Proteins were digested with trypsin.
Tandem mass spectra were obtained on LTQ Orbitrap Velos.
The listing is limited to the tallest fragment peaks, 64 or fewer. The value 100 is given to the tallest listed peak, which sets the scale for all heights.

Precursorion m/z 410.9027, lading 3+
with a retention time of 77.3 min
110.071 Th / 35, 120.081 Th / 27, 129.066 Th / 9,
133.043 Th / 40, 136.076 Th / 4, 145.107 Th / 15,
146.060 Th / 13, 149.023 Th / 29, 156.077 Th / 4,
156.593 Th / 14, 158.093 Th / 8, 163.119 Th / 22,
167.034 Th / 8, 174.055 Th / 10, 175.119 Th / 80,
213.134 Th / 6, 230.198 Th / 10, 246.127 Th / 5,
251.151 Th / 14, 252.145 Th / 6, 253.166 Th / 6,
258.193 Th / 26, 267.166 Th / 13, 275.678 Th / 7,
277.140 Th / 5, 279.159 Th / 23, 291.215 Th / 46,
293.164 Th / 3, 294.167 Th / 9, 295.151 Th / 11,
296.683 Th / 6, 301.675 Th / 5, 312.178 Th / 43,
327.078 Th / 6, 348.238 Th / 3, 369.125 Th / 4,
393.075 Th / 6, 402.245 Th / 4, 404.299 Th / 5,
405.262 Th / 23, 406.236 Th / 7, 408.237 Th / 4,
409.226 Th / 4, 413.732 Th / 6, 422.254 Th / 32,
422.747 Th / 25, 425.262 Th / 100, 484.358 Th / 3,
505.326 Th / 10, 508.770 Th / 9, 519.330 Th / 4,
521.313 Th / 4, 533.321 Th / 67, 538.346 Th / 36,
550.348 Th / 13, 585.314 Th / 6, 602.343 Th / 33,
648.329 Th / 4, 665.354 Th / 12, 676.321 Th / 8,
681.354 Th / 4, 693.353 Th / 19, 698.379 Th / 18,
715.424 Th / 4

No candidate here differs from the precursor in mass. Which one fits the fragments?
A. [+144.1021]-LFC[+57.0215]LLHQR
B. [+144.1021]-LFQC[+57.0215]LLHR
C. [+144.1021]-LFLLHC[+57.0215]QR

B fits best. b and y ions with a match: 3 for A, 11 for B and 3 for C.

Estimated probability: 99%
Assigned peaks: 110.071 = Imm-H | 120.081 = Imm-F | 133.043 = Imm-C(cam) | 156.593 = y2^2+ | 158.093 = y1-NH3 | 175.119 = y1 | 213.134 = y3^2+ | 230.198 = a1 | 251.151 = int(LH) | 258.193 = b1 | 294.167 = y2-H2O | 295.151 = y2-NH3 | 312.178 = y2 | 405.262 = b2 | 408.237 = y3-NH3 | 425.262 = y3 | 505.326 = a3 | 533.321 = b3 | 538.346 = y4 | 665.354 = a4 | 676.321 = b4-NH3 | 681.354 = y5-NH3 | 693.353 = b4 | 698.379 = y5